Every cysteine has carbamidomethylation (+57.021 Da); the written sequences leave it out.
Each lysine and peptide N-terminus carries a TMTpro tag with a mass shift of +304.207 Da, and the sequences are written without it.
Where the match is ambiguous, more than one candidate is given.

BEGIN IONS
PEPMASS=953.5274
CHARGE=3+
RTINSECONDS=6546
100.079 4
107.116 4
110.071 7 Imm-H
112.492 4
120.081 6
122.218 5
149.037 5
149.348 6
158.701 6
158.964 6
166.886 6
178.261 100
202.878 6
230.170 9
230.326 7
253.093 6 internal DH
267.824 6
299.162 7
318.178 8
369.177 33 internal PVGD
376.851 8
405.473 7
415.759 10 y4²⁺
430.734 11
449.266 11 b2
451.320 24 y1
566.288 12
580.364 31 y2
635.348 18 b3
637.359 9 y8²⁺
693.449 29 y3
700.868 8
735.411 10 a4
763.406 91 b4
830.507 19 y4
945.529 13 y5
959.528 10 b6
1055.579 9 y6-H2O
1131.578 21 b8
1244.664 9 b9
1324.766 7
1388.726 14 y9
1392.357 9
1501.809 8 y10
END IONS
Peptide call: GSWQPVGDLLIDSLQDHLEK
Conf.: 99%
PTMs: only the fixed ones; Monoisotopic mass: 2857.5471 Da; From protein: Dystrophin (Dmd, P11531); Residues whose order the peaks leave open: G1-S2, P5-V6, G7-D8, S13-Q15

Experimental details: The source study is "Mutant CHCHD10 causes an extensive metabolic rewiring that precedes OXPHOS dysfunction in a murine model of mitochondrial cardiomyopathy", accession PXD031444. Biological source: Mus musculus. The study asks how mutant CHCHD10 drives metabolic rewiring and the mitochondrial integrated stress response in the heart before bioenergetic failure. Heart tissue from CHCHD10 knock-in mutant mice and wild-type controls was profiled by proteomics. Digestion: trypsin. Fragmentation by HCD; spectra measured on Orbitrap Fusion Lumos.